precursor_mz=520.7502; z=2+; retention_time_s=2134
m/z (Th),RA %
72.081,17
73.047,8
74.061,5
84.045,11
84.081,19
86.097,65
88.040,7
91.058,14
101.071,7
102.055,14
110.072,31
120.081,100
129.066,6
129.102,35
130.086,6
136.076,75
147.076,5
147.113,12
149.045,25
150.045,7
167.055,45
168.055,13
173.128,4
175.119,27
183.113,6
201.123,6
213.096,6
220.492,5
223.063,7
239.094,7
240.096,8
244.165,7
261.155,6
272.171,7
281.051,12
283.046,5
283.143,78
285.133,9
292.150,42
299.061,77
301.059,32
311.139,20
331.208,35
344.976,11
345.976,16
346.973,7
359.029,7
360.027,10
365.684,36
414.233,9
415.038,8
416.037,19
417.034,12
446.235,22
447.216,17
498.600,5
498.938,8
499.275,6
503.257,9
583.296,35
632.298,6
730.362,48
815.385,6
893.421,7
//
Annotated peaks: {"120.081": "imm. F", "283.143": "a2", "136.076": "imm. Y", "730.362": "y6", "292.150": "y5^2+", "365.684": "y6^2+", "331.208": "y3", "583.296": "y5", "110.072": "imm. H", "175.119": "y1", "446.235": "y4", "311.139": "b2", "447.216": "y7^2+", "72.081": "imm. V", "285.133": "internal FH", "893.421": "y7", "88.040": "imm. D"}
Proposed sequence: FYFHDGVR
Reliability: confident, 99%
PTMs: none
Molecular formula: C50H65N13O12
Mass error: -1.6 ppm
Intensity explained: 49%
Bond coverage: 6 of 7
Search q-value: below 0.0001
Neutral mass: 1039.486 Da
Order not shown by the fragments: G6-V7

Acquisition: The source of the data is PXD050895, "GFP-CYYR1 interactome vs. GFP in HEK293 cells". The material is from Homo sapiens. Sample conditions: strain: HEK293; material: cell lysate; extract: GFP-Trap affinity pull-down. Peptides were generated by digestion with trypsin. The peptide ions were fragmented by HCD; the mass spectrometer was Q Exactive HF-X.